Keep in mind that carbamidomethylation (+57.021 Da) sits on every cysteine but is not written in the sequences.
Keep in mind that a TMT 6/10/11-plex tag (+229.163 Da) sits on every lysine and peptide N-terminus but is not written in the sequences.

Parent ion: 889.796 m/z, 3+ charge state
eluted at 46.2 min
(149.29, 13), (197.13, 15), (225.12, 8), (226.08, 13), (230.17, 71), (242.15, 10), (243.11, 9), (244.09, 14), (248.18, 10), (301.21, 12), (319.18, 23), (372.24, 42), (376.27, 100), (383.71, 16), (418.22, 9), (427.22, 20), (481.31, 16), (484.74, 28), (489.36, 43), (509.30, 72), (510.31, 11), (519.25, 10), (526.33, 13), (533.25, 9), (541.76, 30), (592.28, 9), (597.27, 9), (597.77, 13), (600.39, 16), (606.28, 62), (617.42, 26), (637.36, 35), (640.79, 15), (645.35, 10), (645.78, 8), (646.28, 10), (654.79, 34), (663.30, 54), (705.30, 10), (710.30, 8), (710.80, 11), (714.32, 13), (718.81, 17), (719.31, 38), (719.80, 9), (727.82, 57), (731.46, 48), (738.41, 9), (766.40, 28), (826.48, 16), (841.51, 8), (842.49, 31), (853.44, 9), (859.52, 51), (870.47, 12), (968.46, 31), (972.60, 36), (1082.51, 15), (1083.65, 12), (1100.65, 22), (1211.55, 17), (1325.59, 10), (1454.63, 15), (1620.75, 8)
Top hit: AAHQESDNENEIQIQNQLK
Conf.: firm
Modified residues: only the fixed ones | Matched intensity: 81% | Cleavages seen: 18 of 18 | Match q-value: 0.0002 | Protein: Zinc finger MYM-type protein 4 (Zmym4, A2A791) | Protein positions: 116-134 | Order taken from the database: none
Fragment ions: [(376.27, "y1"), (509.30, "b3"), (230.17, "tag ion"), (606.28, "b9(2+)"), (727.82, "b11(2+)"), (663.30, "b10(2+)"), (859.52, "y5"), (731.46, "y4"), (489.36, "y2"), (372.24, "b2"), (719.31, "b11-NH3(2+)"), (972.60, "y6"), (637.36, "b4"), (654.79, "b10-NH3(2+)"), (842.49, "y5-NH3"), (968.46, "b7"), (541.76, "b8(2+)"), (484.74, "b7(2+)"), (766.40, "b5"), (617.42, "y3"), (319.18, "b4(2+)"), (1100.65, "y7"), (427.22, "b6(2+)"), (1211.55, "b9"), (481.31, "a3"), (383.71, "b5(2+)"), (600.39, "y3-NH3"), (1454.63, "b11"), (1082.51, "b8"), (244.09, "int NE"), (226.08, "int NE-H2O"), (597.77, "b9-NH3(2+)"), (301.21, "b1"), (1325.59, "b10"), (242.15, "int IQ"), (418.22, "b6-H2O(2+)"), (597.27, "b9-H2O(2+)"), (738.41, "a5"), (243.11, "int QN")]

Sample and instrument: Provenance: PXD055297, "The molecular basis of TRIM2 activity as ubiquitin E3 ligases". Organisms in this study: Homo sapiens and Mus musculus. Experimental condition: method: TMT isobaric labelling, high pH reversed-phase fractionation, nanoLC-MS/MS DDA; fraction: fraction 7. Proteins were proteolysed with trypsin. Precursor fragmentation: HCD.